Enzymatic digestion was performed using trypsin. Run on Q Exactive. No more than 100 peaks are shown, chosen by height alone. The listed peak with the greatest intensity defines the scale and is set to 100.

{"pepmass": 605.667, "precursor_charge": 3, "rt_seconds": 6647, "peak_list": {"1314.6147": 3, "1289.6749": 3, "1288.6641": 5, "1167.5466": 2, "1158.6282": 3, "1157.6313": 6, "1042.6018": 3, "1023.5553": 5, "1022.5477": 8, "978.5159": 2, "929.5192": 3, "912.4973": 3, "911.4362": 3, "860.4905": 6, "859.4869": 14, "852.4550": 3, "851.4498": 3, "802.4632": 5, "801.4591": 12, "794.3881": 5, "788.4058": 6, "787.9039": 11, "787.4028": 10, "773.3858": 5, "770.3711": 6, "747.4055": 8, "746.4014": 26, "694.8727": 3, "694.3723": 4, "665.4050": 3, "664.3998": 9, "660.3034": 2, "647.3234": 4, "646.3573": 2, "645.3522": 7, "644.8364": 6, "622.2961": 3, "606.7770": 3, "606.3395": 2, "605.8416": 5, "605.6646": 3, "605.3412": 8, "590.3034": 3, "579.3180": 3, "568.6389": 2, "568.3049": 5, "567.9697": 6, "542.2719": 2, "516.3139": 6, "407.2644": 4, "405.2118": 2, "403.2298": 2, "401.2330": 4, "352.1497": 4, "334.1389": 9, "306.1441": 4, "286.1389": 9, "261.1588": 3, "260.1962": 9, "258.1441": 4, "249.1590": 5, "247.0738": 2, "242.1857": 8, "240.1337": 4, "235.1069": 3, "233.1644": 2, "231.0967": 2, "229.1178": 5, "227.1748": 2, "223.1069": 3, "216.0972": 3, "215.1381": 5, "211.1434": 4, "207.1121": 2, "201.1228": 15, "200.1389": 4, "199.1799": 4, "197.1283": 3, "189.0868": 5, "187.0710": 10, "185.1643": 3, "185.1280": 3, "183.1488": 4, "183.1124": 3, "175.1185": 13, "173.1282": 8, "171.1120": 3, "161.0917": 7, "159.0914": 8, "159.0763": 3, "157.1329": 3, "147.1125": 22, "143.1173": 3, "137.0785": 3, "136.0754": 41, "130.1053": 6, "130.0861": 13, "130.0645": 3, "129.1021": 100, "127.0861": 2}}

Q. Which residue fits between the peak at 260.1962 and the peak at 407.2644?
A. The observed gap, 147.0682, agrees with the residue mass of phenylalanine (F), 147.0684.

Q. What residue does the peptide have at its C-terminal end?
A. K, that is, lysine.

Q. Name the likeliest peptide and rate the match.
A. LKGEVMDLQHGSLFLK - very strong

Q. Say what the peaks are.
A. y1 147.1125, y2 260.1962, y3 407.2644, y6 664.3998, y7 801.4591, y7²⁺ 401.2330, y8 929.5192, y9 1042.6018, y10 1157.6313, y10²⁺ 579.3180, y11 1288.6641, y11²⁺ 644.8364, y12²⁺ 694.3723, y14²⁺ 787.4028, y15²⁺ 851.4498, y15³⁺ 567.9697, b2 242.1857, b7 773.3858, y1-H2O 129.1021, y1-NH3 130.0861, y8-NH3 912.4973, prec³⁺ 605.6646, GSL-H2O internal 240.1337, GSL internal 258.1441, GEV internal 286.1389, GSLF internal 405.2118, y1-H2O+i 130.1053, y15³⁺+i 568.3049, y15³⁺+2i 568.6389, y6+i 665.4050, y12²⁺+i 694.8727, y14²⁺+i 787.9039, y14²⁺+2i 788.4058, y7+i 802.4632, y10+i 1158.6282, y11+i 1289.6749
Probably co-isolated: TSYLTELIDR, charge 2, m/z 605.82; its peaks: y1 175.1185, b2 189.0868, b3 352.1497, y3 403.2298, y4 516.3139, y5 645.3522, y6 746.4014, y7 859.4869, y8 1022.5477